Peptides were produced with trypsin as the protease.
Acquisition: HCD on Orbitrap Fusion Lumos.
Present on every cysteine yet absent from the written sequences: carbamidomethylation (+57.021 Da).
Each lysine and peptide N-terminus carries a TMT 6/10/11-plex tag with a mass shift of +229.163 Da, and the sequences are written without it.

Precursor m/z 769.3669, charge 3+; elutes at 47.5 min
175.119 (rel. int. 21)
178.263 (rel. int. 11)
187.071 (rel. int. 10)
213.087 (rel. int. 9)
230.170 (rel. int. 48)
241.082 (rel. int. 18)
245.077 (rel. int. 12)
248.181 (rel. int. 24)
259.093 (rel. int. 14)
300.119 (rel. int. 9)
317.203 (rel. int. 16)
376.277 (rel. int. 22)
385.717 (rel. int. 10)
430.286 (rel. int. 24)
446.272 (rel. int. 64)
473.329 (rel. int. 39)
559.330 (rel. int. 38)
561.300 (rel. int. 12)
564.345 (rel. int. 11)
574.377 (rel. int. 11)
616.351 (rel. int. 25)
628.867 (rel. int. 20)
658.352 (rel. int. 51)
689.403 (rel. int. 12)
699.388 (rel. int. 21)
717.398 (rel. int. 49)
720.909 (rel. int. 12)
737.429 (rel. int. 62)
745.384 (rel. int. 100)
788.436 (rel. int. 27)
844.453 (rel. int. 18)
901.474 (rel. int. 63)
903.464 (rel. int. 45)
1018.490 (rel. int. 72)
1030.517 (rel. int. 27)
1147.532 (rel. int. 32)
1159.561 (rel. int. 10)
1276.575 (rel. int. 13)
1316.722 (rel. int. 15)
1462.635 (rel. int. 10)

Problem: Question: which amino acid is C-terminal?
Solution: R, arginine.

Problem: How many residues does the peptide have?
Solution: Its length is 20 residues.

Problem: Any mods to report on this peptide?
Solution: Modifications to report: none.

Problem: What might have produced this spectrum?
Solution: {"SIEGTADDEEEGVSPDSAIR": "99%"}

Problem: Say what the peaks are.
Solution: y(1) at 175.119, internal-EG at 187.071, internal-PD at 213.087, tag ion at 230.170, internal-EE-H2O at 241.082, internal-DE at 245.077, internal-EE at 259.093, internal-SPD at 300.119, b(1) at 317.203, b(2) at 430.286, y(4) at 446.272, b(3) at 559.330, y(5) at 561.300, b(4) at 616.351, y(6) at 658.352, a(5) at 689.403, b(5)-H2O at 699.388, b(5) at 717.398, y(7) at 745.384, b(6) at 788.436, y(8) at 844.453, y(9) at 901.474, b(7) at 903.464, b(8) at 1018.490, y(10) at 1030.517, b(9) at 1147.532, y(11) at 1159.561, b(10) at 1276.575, b(12) at 1462.635

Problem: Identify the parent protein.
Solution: PDS5 cohesin associated factor A (Pds5a, A0A8C2LFI0), residues 637 to 656; it is shared, with other genes numbering 1.

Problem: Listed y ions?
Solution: y1, y4, y5, y6, y7, y8, y9, y10 and y11.

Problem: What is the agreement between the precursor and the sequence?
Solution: The expected m/z is 769.3660, making the error +1.2 ppm.

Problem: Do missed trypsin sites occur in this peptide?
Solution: Missed cleavages: none.